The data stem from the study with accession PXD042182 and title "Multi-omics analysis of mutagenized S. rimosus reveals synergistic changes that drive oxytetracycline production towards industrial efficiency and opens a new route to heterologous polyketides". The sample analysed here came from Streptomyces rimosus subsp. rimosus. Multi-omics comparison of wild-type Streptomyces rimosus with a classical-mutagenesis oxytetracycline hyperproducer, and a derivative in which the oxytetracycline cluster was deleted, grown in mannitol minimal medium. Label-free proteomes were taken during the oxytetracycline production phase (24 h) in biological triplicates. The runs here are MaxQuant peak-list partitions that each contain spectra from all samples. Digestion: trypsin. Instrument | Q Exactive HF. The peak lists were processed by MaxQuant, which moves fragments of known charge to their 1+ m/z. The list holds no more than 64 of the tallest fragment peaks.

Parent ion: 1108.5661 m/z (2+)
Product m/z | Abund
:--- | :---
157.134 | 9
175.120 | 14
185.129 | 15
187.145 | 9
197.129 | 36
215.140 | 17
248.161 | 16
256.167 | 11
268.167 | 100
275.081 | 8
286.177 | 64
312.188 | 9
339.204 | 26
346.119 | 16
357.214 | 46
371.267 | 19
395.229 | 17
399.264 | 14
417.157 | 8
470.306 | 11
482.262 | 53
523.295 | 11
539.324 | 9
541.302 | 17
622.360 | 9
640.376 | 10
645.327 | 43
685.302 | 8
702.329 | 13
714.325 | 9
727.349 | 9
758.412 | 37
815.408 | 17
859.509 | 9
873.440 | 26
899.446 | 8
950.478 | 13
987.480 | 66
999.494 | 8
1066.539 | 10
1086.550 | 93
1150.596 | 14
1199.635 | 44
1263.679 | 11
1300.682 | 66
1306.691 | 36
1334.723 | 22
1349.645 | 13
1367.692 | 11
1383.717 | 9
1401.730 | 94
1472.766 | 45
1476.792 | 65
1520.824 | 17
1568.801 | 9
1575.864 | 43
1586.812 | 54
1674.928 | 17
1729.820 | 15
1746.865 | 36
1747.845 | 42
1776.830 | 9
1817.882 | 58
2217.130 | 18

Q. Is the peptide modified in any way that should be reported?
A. Yes, namely carbamidomethylation on C6.

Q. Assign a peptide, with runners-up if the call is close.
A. {"ITALAC(+57.02)NATTIVNDLYSFTK": "secure"}

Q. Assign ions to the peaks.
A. 157.13 internal AL-CO, 185.13 internal AL, 187.15 a2, 197.13 b2-H2O, 215.14 b2, 248.16 y2, 256.17 internal ALA, 268.17 b3-H2O, 275.08 internal C(+57.02)N, 286.18 b3, 346.12 internal AC(+57.02)N, 357.21 internal TALA, 371.27 a4, 395.23 y3, 399.26 b4, 417.16 internal AC(+57.02)NA, 482.26 y4, 645.33 y5, 727.35 b7-NH3, 758.41 y6, 815.41 b8, 873.44 y7, 987.48 y8, 999.49 b10-H2O, 1086.55 y9, 1199.64 y10, 1300.68 y11, 1383.72 y12-H2O, 1401.73 y12, 1472.77 y13, 1568.80 y14-H2O, 1586.81 y14, 1729.82 y15-NH3, 1817.88 y16

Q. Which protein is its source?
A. Terpene synthase (SRIMR7_02535, A0ABY3YSX6), residues 248 to 267.